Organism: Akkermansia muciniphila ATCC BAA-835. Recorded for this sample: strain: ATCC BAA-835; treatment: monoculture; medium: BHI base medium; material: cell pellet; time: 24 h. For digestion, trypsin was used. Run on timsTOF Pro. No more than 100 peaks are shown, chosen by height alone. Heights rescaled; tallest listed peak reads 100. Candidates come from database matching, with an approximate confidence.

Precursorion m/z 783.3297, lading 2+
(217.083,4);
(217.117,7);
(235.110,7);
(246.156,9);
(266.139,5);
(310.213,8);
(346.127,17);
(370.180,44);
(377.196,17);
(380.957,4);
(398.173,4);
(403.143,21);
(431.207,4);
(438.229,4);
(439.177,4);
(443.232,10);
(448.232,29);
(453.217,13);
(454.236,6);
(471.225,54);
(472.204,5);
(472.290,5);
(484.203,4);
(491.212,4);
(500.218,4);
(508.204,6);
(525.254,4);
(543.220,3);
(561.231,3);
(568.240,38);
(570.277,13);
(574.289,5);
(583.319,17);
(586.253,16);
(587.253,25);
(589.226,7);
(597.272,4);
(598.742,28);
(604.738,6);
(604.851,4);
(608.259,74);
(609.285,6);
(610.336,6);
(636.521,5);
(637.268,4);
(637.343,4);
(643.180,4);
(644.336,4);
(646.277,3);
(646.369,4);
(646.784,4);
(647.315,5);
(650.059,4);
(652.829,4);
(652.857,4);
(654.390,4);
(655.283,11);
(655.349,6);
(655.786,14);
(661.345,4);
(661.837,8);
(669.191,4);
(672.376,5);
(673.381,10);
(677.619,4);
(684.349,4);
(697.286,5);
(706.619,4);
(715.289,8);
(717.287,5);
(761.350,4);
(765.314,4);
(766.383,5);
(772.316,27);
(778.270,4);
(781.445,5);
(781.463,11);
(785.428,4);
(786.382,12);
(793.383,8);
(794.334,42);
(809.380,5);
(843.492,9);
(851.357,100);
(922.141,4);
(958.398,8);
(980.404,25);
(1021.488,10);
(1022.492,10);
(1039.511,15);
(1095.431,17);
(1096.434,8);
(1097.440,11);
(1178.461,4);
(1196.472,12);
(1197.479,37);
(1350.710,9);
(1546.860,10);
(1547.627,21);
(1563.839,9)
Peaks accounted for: 246.156 -> y2 +AR | 377.196 -> y3 +M | 448.232 -> y4 +A | 608.259 -> y5 +C(+57.02) | 794.334 -> y6 +W | 851.357 -> y7 +G | 980.404 -> y8 +E | 1095.431 -> y9 +D | 1196.472 -> y10 +T | 598.742 -> y10^2+ | 655.283 -> y11^2+ +L | 370.180 -> b3 +C(+39.99)IL | 471.225 -> b4 +T | 586.253 -> b5 +D | 715.289 -> b6 +E | 772.316 -> b7 +G | 958.398 -> b8 +W | 431.207 -> y4-NH3 | 1178.461 -> y10-H2O | 646.277 -> y11-H2O^2+ | 453.217 -> b4-H2O | 568.240 -> b5-H2O | 697.286 -> b6-H2O | 443.232 -> a4 | 403.143 -> int. TDEG | 646.784 -> y11-H2O^2+ M+1 | 655.786 -> y11^2+ M+1 | 1096.434 -> y9 M+1
Proposed sequence: C(+39.99)ILTDEGWC(+57.02)AMAR
How sure: 75%
Could also be: something else, probability 25%
Precursor neutral mass: 1564.645 Da